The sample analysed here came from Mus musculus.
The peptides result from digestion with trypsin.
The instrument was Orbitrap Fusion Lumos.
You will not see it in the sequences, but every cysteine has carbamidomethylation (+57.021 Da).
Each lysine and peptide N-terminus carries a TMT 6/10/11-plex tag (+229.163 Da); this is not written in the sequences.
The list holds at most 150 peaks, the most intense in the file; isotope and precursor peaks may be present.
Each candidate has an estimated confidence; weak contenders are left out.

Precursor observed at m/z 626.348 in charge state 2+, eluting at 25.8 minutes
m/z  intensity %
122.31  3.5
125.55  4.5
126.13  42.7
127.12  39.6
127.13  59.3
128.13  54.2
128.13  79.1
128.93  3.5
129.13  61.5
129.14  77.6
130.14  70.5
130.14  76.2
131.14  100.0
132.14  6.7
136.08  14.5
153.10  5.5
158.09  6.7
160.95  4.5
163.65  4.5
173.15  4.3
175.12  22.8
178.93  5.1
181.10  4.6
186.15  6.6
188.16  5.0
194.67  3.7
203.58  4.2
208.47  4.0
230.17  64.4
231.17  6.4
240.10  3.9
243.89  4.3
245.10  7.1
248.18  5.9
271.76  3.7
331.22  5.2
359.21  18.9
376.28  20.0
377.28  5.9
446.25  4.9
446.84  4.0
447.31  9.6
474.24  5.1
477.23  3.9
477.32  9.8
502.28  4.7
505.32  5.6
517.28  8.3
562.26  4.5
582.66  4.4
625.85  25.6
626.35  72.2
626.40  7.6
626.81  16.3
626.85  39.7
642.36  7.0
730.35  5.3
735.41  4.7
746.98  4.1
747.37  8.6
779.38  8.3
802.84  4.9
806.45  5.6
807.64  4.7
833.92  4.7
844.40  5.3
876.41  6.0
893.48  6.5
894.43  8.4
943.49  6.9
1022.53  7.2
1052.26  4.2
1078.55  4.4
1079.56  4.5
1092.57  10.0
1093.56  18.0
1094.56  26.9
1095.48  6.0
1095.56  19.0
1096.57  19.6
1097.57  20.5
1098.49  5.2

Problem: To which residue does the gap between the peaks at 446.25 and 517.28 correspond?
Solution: It works out to 71.03, which fits alanine (A) (residue mass 71.04).

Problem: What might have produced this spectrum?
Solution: ESATEEK - very strong, 98%

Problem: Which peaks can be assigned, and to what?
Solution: reporter ion (126.13), reporter ion (127.12), reporter ion (127.13), reporter ion (128.13), reporter ion (128.13), reporter ion (129.13), reporter ion (129.14), reporter ion (130.14), reporter ion (130.14), reporter ion (131.14), reporter ion+i (132.14), cleaved tag (230.17), cleaved tag+i (231.17), a1 (331.22), b1 (359.21), y1 (376.28), y1+i (377.28), b2 (446.25), y2 (505.32), b3 (517.28), precursor^2 (626.35), precursor^2+i (626.85), y4 (735.41), b5 (747.37), y5 (806.45), b6 (876.41), y6 (893.48)

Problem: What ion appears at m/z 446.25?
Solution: The peak at m/z 446.25 is b2: the first 2 residues (ES), charge 1+.

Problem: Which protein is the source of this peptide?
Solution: Dynactin subunit 2 (Dctn2, Q99KJ8), residues 126 to 132.

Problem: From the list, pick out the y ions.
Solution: y1, y2, y4, y5 and y6.

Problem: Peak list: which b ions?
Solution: b1, b2, b3, b5 and b6.